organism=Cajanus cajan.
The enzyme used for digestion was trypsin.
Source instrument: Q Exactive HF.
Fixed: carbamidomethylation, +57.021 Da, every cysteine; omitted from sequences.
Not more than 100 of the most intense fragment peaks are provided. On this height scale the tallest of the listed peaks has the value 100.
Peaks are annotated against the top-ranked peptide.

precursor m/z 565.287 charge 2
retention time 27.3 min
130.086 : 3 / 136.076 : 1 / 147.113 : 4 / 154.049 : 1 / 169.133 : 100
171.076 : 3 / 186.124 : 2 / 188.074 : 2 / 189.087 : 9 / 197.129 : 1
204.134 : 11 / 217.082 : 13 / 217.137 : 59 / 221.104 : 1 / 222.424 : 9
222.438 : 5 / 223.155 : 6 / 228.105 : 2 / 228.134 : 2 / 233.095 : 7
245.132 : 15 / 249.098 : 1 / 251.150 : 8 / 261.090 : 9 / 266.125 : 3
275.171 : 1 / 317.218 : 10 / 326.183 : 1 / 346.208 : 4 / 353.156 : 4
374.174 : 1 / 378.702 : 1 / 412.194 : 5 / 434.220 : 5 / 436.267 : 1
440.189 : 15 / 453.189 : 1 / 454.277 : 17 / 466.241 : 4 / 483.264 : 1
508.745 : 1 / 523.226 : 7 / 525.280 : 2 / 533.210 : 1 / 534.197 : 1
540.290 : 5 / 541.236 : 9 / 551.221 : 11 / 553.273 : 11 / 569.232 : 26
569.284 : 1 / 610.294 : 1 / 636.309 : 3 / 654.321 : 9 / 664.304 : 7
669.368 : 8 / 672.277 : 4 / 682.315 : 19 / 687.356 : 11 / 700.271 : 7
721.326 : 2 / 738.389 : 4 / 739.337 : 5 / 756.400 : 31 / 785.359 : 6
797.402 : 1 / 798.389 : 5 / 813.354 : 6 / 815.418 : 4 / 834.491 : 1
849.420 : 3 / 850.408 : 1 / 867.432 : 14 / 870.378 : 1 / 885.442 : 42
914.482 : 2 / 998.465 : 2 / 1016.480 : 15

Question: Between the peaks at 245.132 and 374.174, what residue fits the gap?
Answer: A gap of 129.042 fits glutamate (E), residue mass 129.043.

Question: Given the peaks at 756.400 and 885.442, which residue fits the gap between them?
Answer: Observed 129.042, residue mass 129.043, matched to glutamate (E).

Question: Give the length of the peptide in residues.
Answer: Residue count: 10.

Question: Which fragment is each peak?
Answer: 147.113 = y1, 204.134 = y2, 317.218 = y3, 454.277 = y4, 669.368 = y6, 756.400 = y7, 378.702 = y7++, 885.442 = y8, 1016.480 = y9, 508.745 = y9++, 245.132 = b2, 374.174 = b3, 813.354 = b7, 130.086 = y1-NH3, 186.124 = y2-H2O, 436.267 = y4-H2O, 326.183 = y6-H2O++, 738.389 = y7-H2O, 867.432 = y8-H2O, 434.220 = y8-H2O++, 998.465 = y9-H2O, 217.137 = a2, 353.156 = internal SQH, 440.189 = internal SSQH, 466.241 = internal SQHI

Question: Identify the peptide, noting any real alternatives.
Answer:
- LMESSQHIGK: secure, 99%
Likely also present: SEVQFGHAGAK (2+), giving 217.082 = b2, 275.171 = y3, 346.208 = y4, 483.264 = y5, 540.290 = y6, 687.356 = y7, 785.359 = b7, 815.418 = y8, 914.482 = y9